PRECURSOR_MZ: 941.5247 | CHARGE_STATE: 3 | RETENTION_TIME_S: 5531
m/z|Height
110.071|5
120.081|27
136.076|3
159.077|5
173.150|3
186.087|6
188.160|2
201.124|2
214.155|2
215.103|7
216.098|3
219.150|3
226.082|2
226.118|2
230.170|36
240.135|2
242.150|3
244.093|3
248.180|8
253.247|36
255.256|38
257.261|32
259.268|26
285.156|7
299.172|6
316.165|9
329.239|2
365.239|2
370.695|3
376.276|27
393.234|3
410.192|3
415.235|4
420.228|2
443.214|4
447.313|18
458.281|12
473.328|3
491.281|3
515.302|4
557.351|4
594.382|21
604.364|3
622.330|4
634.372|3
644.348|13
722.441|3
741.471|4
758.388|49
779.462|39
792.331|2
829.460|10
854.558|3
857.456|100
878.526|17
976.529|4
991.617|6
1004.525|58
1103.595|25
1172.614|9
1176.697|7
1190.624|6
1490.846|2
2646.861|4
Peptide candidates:
1. (+229.16)-K(+100.02)GENVFVSAASGAVGQLVGQFAK(+229.16) (0.90)
Formula: C121[13C]8H206N30[15N]2O38; Precursor mass error: +5.1 ppm; Matched intensity: 71%; Backbone bonds with an ion: 17 of 22; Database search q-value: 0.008; Observed mass: 2821.552 Da
Peak labels: 120.081: immonium F | 159.077: int. SA | 186.087: int. GQ | 214.155: int. QL-CO | 216.098: int. ASG | 226.082: int. EN-H2O | 230.170: tag ion | 242.150: int. QL | 244.093: int. EN | 285.156: int. VGQ | 299.172: int. GQL | 370.695: b4-H2O++ | 376.276: y1 | 420.228: b5-H2O++ | 447.313: y2 | 458.281: b1 | 515.302: b2 | 594.382: y3 | 622.330: b9-H2O++ | 644.348: b3 | 722.441: y4 | 758.388: b4 | 779.462: y5 | 829.460: a5 | 857.456: b5 | 878.526: y6 | 976.529: a6 | 991.617: y7 | 1004.525: b6 | 1103.595: b7 | 1172.614: b8-H2O | 1176.697: y9 | 1190.624: b8 | 1490.846: y13

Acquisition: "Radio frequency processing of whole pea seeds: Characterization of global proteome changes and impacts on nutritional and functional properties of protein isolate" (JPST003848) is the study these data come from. Species: Lathyrus oleraceus subsp. oleraceus. Sample details: material: seed protein isolate. Digest: trypsin. The mass spectrometer used for acquisition was Q Exactive.